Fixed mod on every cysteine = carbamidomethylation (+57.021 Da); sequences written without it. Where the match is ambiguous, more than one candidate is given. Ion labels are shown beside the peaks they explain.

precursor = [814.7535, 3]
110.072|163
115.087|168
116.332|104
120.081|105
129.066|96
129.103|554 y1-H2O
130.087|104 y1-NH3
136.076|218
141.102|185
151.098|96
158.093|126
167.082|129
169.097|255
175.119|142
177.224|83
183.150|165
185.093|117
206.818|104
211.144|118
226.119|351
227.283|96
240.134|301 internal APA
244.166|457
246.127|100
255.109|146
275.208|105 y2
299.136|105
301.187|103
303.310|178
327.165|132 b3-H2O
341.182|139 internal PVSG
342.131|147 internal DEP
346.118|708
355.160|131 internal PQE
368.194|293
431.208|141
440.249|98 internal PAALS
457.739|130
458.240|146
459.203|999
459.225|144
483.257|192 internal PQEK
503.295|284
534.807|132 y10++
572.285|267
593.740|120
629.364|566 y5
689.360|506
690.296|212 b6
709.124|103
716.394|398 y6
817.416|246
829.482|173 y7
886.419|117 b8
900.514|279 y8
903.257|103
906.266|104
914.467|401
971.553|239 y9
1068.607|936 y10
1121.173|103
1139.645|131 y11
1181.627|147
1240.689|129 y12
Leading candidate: TDKTDEPVSGATTAPAALSPQEKK, probability 0.90
Mods: none; Matched intensity: 37%; Bonds covered: 11 of 23; Source protein: Tensin-1 (Tns1, E9Q0S6); Location: 586-609

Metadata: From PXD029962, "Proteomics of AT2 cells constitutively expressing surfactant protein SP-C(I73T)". Organism of origin: Mus musculus. Sample conditions: strain: C57BL/6J; material: isolated lung alveolar type 2 cells; genotype: Sftpc I73T knock-in with Emc3 deletion in AT2 cells (I73T/CreERT;Emc3 flox/flox). Enzymatic digestion was performed using trypsin. MS/MS on Q Exactive HF, fragmentation by HCD.